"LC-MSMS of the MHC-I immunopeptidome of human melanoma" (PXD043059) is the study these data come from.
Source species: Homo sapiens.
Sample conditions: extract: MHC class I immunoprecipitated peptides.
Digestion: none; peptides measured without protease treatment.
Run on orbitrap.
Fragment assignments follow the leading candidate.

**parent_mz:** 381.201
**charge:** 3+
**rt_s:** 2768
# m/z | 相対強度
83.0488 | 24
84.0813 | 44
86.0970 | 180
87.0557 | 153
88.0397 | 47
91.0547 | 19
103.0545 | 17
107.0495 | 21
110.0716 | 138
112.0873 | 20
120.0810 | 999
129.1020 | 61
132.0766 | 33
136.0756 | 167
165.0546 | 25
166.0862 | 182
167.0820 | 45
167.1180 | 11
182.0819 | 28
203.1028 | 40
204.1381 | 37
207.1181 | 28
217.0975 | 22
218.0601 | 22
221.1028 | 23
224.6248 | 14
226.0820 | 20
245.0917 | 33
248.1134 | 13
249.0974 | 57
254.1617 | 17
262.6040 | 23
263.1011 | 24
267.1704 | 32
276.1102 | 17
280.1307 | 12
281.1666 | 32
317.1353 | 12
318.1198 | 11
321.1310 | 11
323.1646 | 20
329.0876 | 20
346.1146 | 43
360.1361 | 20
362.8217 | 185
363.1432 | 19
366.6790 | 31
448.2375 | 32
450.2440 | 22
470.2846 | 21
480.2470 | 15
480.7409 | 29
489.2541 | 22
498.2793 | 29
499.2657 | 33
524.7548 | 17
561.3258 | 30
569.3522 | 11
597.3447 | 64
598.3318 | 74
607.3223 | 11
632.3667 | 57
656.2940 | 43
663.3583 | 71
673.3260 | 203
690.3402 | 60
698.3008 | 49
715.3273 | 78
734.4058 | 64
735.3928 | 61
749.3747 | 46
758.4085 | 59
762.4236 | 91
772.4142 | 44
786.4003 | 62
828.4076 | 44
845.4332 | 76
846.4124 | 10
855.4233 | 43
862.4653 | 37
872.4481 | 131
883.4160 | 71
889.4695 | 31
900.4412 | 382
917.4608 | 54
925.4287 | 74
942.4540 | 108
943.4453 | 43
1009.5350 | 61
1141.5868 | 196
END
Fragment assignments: {"imm L/I": 86.0970, "a1": 87.0557, "imm H": 110.0716, "imm R-NH3": 112.0873, "imm F": 120.0810, "y1": 166.0862, "b2-NH3": 226.0820, "y2-NH3": 263.1011, "y2": 280.1307, "b3-NH3": 363.1432, "b6-NH3++": 366.6790, "y7++": 450.2440, "b8-NH3++": 480.2470, "NRIN internal": 498.2793, "y5": 663.3583, "b6": 749.3747, "y6": 762.4236, "b7-NH3": 845.4332, "b7": 862.4653, "precursor": 1141.5868}
Proposed peptide: NQHVNRINF
ID confidence: high, 99%
Modifications: none | Intensity explained: 41% | Bond coverage: 6 of 8 | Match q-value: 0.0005 | Measured neutral mass: 1140.581 Da | Stretches of unproven order: N1-Q2, N5-R6